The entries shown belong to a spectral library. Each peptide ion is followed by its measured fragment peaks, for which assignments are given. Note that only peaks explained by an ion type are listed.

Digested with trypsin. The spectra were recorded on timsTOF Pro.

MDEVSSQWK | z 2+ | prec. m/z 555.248
219.083 14 a2
247.079 16 b2
316.152 12 int EVS
333.190 19 y2
376.116 28 b3
443.237 7 y3-H2O
461.247 14 y3
531.247 8 y4-NH3
548.284 13 y4
617.310 8 y5-H2O
635.314 100 y5
734.386 71 y6
863.426 56 y7
960.432 12 y8-H2O
978.460 96 y8
Assignment confidence: confident

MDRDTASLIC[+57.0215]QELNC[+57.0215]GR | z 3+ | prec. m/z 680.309
289.097 16 int C[+57.0215]Q
345.652 20 b6 2+
392.170 20 y3
445.706 14 b8 2+
506.210 100 y4
509.711 10 y8-H2O 2+
510.206 21 y8-NH3 2+
619.298 97 y5
662.291 12 a6
690.288 16 b6
710.811 15 b12 2+
748.339 83 y6
759.309 18 b7-H2O
777.312 58 b7
859.369 13 y7-NH3
862.411 23 a8
872.389 25 b8-H2O
876.399 39 y7
890.399 63 b8
1003.497 29 b9
1036.427 85 y8
Assignment confidence: confident

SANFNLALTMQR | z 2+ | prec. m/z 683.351
273.123 32 b3
303.181 7 y2
392.195 14 a4
403.158 6 b4-NH3
420.189 9 b4
434.220 20 y3
447.202 8 int ANFN
517.205 23 b5-NH3
535.264 35 y4
630.290 11 b6-NH3
647.317 6 b6
648.347 72 y5
719.385 100 y6
814.417 10 b8-NH3
832.464 30 y7
946.511 48 y8
1093.583 16 y9
Assignment confidence: confident

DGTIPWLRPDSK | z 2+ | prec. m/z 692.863
234.144 8 y2
246.109 11 a3
256.092 10 b3-H2O
274.107 22 b3
300.117 3 int PDS
369.173 5 b4-H2O
387.182 4 b4
446.221 4 y4
602.328 5 y5
670.314 5 b6
683.862 6 precursor-H2O 2+
765.400 8 b7-H2O
981.515 6 y8-NH3
998.541 100 y8
1384.719 61 precursor
Assignment confidence: confident